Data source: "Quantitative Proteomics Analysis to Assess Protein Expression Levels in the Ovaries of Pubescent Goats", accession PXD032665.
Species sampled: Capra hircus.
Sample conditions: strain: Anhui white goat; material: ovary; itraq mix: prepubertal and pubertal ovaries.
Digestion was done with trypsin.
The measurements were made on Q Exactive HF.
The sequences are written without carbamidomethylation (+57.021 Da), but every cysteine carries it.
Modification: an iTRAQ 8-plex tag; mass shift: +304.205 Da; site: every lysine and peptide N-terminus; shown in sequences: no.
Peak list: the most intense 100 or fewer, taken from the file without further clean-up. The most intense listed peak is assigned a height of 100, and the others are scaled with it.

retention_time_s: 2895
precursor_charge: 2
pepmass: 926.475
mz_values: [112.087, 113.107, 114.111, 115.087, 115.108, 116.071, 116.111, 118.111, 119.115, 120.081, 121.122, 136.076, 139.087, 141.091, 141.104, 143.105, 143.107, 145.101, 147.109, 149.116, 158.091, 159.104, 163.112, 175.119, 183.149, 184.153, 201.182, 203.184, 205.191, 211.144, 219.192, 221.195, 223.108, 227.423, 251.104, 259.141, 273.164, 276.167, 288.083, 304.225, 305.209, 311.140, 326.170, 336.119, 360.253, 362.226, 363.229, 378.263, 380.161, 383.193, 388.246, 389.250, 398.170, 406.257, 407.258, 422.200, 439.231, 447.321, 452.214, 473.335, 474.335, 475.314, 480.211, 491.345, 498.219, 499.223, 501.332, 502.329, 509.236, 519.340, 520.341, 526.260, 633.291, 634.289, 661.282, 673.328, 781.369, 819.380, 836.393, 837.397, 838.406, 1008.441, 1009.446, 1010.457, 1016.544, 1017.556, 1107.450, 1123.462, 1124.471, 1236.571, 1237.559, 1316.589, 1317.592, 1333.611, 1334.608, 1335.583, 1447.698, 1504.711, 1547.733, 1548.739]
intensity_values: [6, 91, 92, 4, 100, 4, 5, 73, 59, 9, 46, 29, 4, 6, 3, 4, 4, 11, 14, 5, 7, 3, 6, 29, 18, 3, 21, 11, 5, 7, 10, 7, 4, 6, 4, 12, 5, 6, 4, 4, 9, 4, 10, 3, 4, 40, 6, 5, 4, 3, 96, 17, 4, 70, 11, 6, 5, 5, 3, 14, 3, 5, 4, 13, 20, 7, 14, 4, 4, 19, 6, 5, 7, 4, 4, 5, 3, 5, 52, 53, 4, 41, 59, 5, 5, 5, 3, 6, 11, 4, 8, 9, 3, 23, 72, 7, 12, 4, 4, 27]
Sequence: TIPIDGDYFSYTR, probability 99%
PTMs: only the fixed ones
Matched intensity: 61%
Bond coverage: 11 of 12
Order taken from the database: G6-D7
Interpreted peaks: R-17 immonium at 112.09, reporter ion at 113.11, reporter ion at 114.11, reporter ion at 115.11, reporter ion at 116.11, reporter ion at 118.11, reporter ion at 119.12, reporter ion at 121.12, Y immonium at 136.08, y1-17 at 158.09, y1 at 175.12, y2-17 at 259.14, y2 at 276.17, int DGD at 288.08, int PID at 326.17, int GDY at 336.12, a1 at 378.26, int YFS-18 at 380.16, int PIDG at 383.19, int YFS at 398.17, b1 at 406.26, b1 13C at 407.26, y3-17 at 422.20, y3 at 439.23, a2 at 491.35, int PIDGD at 498.22, int PIDGD 13C at 499.22, b2-18 at 501.33, y4-17 at 509.24, b2 at 519.34, b2 13C at 520.34, y4 at 526.26, int PIDGDY at 661.28, y5 at 673.33, y6-17 at 819.38, y6 at 836.39, y6 13C at 837.40, y6 13C2 at 838.41, y8 at 1008.44, b7 at 1016.54, b7 13C at 1017.56, y9 at 1123.46, y10 at 1236.57, y11-17 at 1316.59, y11-17 13C at 1317.59, y11 at 1333.61